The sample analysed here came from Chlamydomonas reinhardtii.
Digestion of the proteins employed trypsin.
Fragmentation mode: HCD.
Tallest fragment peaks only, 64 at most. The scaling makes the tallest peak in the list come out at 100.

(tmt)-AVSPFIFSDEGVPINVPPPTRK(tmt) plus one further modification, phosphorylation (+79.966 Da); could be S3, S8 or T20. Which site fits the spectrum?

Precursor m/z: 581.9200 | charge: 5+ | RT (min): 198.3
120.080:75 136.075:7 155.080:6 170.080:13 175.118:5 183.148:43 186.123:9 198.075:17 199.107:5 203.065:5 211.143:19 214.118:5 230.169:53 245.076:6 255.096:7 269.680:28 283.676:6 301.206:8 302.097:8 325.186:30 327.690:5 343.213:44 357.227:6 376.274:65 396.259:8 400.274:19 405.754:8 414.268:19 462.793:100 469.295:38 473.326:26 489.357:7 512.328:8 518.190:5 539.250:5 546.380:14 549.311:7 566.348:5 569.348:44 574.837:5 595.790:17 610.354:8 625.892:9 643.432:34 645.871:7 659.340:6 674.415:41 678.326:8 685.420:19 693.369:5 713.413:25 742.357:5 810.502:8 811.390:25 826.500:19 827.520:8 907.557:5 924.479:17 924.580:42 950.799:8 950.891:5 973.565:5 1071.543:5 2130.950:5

Modification site S3, peptide (tmt)-AVS(ph)PFIFSDEGVPINVPPPTRK(tmt). Agreement with b5 at 811.390, b6 at 924.479 and b7 at 1071.543 is found for S3 but not for S8. The fragment evidence, y6++ at 462.793, y8++ at 569.348 and y6 at 924.580, agrees with S3 but not with T20.

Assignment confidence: secure, 99%
Peak annotations:
ion	m/z
immonium F	120.080
PI-CO internal	183.148
NV-CO internal	186.123
PT internal	199.107
SD internal	203.065
PI internal	211.143
NV internal	214.118
intact tag	230.169
DE internal	245.076
b1	301.206
DEG internal	302.097
PIN internal	325.186
y4-NH3++	357.227
y1	376.274
b2	400.274
y5-NH3++	405.754
y5++	414.268
y6++	462.793
b3-H3PO4	469.295
y7++	512.328
PPPTR internal	549.311
b4-H3PO4	566.348
y8++	569.348
y9++	625.892
y10++	674.415
b5-H3PO4	713.413
y5-NH3	810.502
b5	811.390
b6-H3PO4	826.500
y5	827.520
y6-NH3	907.557
b6	924.479
y6	924.580
b7-H3PO4	973.565
b7	1071.543